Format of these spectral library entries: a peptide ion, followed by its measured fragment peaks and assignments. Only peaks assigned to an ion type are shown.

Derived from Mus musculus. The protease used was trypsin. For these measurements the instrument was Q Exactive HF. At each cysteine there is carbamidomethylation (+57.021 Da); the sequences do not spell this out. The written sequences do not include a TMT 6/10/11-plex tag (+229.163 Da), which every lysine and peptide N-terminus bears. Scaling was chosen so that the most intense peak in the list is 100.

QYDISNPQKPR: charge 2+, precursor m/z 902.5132
175.119 16 y1+
226.119 8 internal-PQ
230.170 100 intact tag
272.172 17 y2+
299.135 5 internal-SNP
330.234 27 a1+
358.229 45 b1+
493.298 6 a2+
521.293 10 b2+
583.378 9 internal-PQK
584.854 6 y8++
629.430 5 y3+
636.320 65 b3+
749.405 9 b4+
766.928 7 b9++
836.437 8 b5+
837.517 13 y5-NH3+
854.543 26 y5+
893.999 15 p-NH3++
950.480 15 b6+
968.586 7 y6+
1055.618 14 y7+
1151.673 5 y8-NH3+
1168.703 33 y8+
1175.600 5 b8+
1283.729 10 y9+
1446.794 13 y10+
Estimated confidence: 99%

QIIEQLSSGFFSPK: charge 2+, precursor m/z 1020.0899
120.081 12 imm F
199.181 2 internal-II-CO
227.176 2 internal-II
230.171 82 intact tag
240.099 3 internal-EQ-H2O
242.150 2 internal-QL
243.134 2 internal-IE
258.109 3 internal-EQ
330.234 29 a1+
353.183 2 internal-IEQ-H2O
358.229 100 b1+
371.193 3 internal-IEQ
376.276 25 y1+
443.319 18 a2+
471.314 62 b2+
473.329 90 y2+
484.276 2 internal-IIEQ
542.351 3 y3-H2O+
556.403 6 a3+
560.362 25 y3+
584.398 33 b3+
685.447 6 a4+
707.431 10 y4+
713.441 35 b4+
813.506 8 a5+
824.476 2 b5-NH3+
841.500 32 b5+
854.500 3 y5+
911.520 6 y6+
926.590 2 a6+
954.586 11 b6+
998.551 4 y7+
999.557 5 y7+ isotope
1023.604 2 b7-H2O+
1024.603 2 b7-H2O+ isotope
1041.618 4 b7+
1085.585 8 y8+
1110.638 2 b8-H2O+
1111.639 2 b8-H2O+ isotope
1167.658 3 b9-H2O+
1185.669 3 b9+
1198.669 3 y9+
1304.750 3 a10+
1332.741 3 b10+
1455.761 2 y11+
1456.777 2 y11+ isotope
Estimated confidence: 99%

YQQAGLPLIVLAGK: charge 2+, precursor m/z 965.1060
183.149 11 internal-LP-CO
211.145 19 internal-LP
230.171 100 intact tag
257.125 3 internal-QQ
324.228 17 internal-LPL
365.239 15 a1+
376.276 18 y1+
393.234 28 b1+
423.297 8 internal-PLIV
433.298 28 y2+
493.298 7 a2+
504.335 24 y3+
521.293 26 b2+
536.381 2 internal-PLIVL
617.420 21 y4+
621.357 11 a3+
649.352 27 b3+
692.396 6 a4+
716.489 14 y5+
720.390 20 b4+
749.416 2 a5+
777.411 55 b5+
829.573 6 y6+
862.501 25 a6+
873.470 3 b6-NH3+
890.495 37 b6+
987.549 2 b7+
1039.710 16 y8+
1072.637 3 a8+
1100.633 9 b8+
1209.815 2 y10+
1213.718 5 b9+
Estimated confidence: 99%

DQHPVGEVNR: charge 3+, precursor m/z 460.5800
102.056 6 imm E
110.072 100 imm H
112.088 14 imm R-NH3
157.098 4 internal-VG
158.093 35 y1-NH3+
169.134 45 internal-PV-CO
175.119 65 y1+
187.072 7 internal-GE
197.129 10 internal-PV
230.170 29 intact tag
272.136 14 y2-NH3+
286.140 9 internal-VGE
305.661 6 b3++
345.198 64 b1+
371.204 3 y3-NH3+
445.261 32 a2+
473.257 67 b2+
557.269 7 y5-NH3+
574.295 57 y5+
582.321 29 a3+
610.316 21 b3+
656.338 20 y6-NH3+
673.365 32 y6+
770.417 21 y7+
Estimated confidence: 99%